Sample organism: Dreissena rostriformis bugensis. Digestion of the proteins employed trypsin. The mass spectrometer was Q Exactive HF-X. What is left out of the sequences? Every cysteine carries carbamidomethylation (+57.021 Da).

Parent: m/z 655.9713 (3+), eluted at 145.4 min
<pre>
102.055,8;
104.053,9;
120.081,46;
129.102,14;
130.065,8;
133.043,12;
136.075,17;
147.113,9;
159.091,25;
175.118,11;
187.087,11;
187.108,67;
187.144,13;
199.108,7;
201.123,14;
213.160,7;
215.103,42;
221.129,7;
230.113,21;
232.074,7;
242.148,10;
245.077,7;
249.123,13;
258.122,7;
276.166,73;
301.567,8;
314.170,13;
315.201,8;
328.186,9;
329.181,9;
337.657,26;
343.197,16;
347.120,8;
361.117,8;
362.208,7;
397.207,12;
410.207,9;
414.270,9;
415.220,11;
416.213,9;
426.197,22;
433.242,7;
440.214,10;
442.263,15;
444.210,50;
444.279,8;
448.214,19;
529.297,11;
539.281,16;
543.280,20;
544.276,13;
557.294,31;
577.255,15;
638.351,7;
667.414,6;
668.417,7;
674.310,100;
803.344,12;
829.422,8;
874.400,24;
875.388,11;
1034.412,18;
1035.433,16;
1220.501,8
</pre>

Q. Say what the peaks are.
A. Imm-E (102.06), Imm-F (120.08), Imm-C(cam) (133.04), Imm-W (159.09), y1 (175.12), a2 (187.11), internal VT (201.12), b2 (215.10), internal TF-CO (221.13), internal CA (232.07), internal TF (249.12), internal AW (258.12), y2 (276.17), b3 (314.17), y6^2+ (337.66), internal CAE (361.12), internal TFL (362.21), b4-H2O (397.21), b4 (415.22), internal TFLA (433.24), y4 (448.21), b5-H2O (544.28), y5 (577.26), y6 (674.31), y7 (803.34), y8 (874.40), y9 (1034.41), y10 (1220.50)

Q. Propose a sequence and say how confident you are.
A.
  DVVTFLAWCAEPEGDTR, high, 99%

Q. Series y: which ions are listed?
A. y1, y2, y4, y5, y6, y7, y8, y9 and y10.

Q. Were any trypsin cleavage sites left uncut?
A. Zero missed sites.